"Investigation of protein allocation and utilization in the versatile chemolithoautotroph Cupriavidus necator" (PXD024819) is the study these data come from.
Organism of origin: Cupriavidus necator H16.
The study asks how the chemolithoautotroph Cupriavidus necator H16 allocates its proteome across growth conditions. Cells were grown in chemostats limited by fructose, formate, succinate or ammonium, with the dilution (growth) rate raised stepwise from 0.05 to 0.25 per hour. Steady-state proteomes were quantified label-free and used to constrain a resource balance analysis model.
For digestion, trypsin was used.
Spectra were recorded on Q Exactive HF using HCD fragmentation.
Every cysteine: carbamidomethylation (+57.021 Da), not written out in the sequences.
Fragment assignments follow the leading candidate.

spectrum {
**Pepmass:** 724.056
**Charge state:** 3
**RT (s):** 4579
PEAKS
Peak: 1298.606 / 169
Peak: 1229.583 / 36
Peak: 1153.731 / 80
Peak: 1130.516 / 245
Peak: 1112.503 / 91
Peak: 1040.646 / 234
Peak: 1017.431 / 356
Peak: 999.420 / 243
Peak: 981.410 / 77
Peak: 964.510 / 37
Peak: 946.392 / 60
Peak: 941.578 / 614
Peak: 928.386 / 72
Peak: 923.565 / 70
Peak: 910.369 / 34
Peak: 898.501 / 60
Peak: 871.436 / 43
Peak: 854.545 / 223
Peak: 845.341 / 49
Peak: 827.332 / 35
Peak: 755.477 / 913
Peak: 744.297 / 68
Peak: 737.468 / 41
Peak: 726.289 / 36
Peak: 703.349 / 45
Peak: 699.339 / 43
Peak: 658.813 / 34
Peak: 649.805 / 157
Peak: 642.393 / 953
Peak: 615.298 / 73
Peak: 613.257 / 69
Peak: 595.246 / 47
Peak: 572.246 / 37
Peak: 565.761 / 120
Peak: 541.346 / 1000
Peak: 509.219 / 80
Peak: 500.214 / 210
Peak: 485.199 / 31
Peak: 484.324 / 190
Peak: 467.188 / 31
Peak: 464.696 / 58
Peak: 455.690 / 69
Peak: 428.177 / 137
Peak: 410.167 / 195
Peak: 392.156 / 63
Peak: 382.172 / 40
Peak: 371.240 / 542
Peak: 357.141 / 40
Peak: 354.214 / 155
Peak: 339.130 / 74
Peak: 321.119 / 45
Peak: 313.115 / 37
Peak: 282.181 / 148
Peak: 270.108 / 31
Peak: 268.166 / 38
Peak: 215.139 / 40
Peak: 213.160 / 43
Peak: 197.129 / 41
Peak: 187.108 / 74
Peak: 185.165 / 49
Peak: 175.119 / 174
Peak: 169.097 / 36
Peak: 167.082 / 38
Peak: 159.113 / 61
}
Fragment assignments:
m/z 175.119: y1 +R
m/z 371.240: y3 +PV
m/z 484.324: y4 +I
m/z 541.346: y5 +G
m/z 642.393: y6 +T
m/z 755.477: y7 +L
m/z 854.545: y8 +V
m/z 941.578: y9 +S
m/z 1040.646: y10 +V
m/z 1153.731: y11 +L
m/z 270.108: b3 +DGP
m/z 357.141: b4 +S
m/z 428.177: b5 +A
m/z 485.199: b6 +G
m/z 613.257: b8 +GA
m/z 744.297: b9 +M
m/z 845.341: b10 +T
m/z 946.392: b11 +T
m/z 1017.431: b12 +A
m/z 1130.516: b13 +L
m/z 1229.583: b14 +V
m/z 354.214: y3-17
m/z 737.468: y7-18
m/z 923.565: y9-18
m/z 898.501: y19-18^2
m/z 339.130: b4-18
m/z 410.167: b5-18
m/z 467.188: b6-18
m/z 595.246: b8-18
m/z 726.289: b9-18
m/z 827.332: b10-18
m/z 928.386: b11-18
m/z 999.420: b12-18
m/z 1112.503: b13-18
m/z 1298.606: b15-18
m/z 159.113: int(VS-28)
m/z 169.097: int(VS-18)
m/z 185.165: int(LV-28)
m/z 187.108: int(VS)
m/z 197.129: int(PV)
m/z 213.160: int(LV)
m/z 215.139: int(LT)
m/z 268.166: int(GIP)
Likeliest peptide: DGPSAGGAMTTALVSVLTGIPVR, 0.99
PTMs: none; Chemical formula: C93H160N26O31S; Intensity explained: 84%; Bonds covered: 18 of 22; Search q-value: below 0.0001; Organism: Cupriavidus necator; Residues the ladder does not order: D1-P3, G7-A8, P21-V22